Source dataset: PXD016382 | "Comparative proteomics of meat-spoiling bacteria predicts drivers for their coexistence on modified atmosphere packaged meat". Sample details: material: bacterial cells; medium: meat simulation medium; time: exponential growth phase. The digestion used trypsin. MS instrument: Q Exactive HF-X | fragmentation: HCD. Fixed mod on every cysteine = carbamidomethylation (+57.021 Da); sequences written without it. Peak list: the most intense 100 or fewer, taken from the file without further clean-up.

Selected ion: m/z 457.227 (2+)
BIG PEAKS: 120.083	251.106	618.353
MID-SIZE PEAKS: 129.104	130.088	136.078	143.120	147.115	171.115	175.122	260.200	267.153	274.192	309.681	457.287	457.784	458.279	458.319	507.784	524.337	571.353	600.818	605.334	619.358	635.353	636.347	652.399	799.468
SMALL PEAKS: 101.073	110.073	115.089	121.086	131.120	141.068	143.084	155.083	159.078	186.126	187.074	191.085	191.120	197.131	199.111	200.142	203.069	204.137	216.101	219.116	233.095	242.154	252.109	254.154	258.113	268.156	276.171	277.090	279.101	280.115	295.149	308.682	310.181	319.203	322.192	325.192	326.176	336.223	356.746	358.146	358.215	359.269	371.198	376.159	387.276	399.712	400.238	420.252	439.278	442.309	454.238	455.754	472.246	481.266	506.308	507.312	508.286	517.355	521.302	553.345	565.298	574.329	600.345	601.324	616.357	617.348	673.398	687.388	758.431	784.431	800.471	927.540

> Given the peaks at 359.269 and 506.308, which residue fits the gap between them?
Gap: 147.039 | Match: methionine (M) with oxidation | Residue mass: 147.035

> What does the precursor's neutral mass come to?
First m/z − 1.00728, then × 2: 912.439 Da.

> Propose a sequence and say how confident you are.
DYEM(ox)VLK, firm

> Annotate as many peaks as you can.
129.104 y1-H2O, 130.088 y1-NH3, 136.078 immonium Y, 147.115 y1, 251.106 a2, 252.109 a2 iso1, 260.200 y2, 279.101 b2, 358.146 int. EM(ox)V-H2O, 359.269 y3, 376.159 int. EM(ox)V, 399.712 y6(2+), 442.309 y4-CH4SO, 506.308 y4, 507.312 y4 iso1, 571.353 y5-CH4SO, 635.353 y5
Probably mixed in: FFPTTATK (2+), giving 295.149 b2, 319.203 y3, 420.252 y4, 521.302 y5, 618.353 y6